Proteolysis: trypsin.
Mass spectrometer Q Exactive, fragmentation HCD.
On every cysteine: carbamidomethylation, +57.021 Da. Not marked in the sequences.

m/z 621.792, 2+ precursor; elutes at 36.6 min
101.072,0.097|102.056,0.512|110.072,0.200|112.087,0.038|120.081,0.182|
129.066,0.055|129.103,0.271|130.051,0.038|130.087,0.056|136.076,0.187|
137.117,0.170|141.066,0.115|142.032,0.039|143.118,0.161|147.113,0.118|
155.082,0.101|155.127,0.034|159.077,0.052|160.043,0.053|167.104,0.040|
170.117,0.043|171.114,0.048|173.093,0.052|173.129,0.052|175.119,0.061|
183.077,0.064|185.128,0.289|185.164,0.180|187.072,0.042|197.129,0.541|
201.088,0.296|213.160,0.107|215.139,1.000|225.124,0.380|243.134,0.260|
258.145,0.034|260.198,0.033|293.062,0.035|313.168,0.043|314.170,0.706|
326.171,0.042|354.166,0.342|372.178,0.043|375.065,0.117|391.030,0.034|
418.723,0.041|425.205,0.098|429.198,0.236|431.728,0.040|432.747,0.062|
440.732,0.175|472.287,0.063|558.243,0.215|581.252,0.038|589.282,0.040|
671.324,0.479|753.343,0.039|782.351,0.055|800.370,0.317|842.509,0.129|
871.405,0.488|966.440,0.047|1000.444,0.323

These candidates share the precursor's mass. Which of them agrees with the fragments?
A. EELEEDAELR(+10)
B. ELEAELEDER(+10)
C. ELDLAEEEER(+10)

ELEAELEDER(+10), listed as B.

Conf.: 0.99
Interpreted peaks:
- 102.056: a1
- 173.093: internal EA-CO
- 183.077: internal EA-H2O
- 185.128: y1
- 201.088: internal EA
- 215.139: a2
- 225.124: b2-H2O
- 243.134: b2
- 314.170: y2
- 354.166: b3-H2O
- 372.178: b3
- 425.205: b4-H2O
- 429.198: y3
- 558.243: y4
- 671.324: y5
- 782.351: y6-H2O
- 800.370: y6
- 871.405: y7
- 1000.444: y8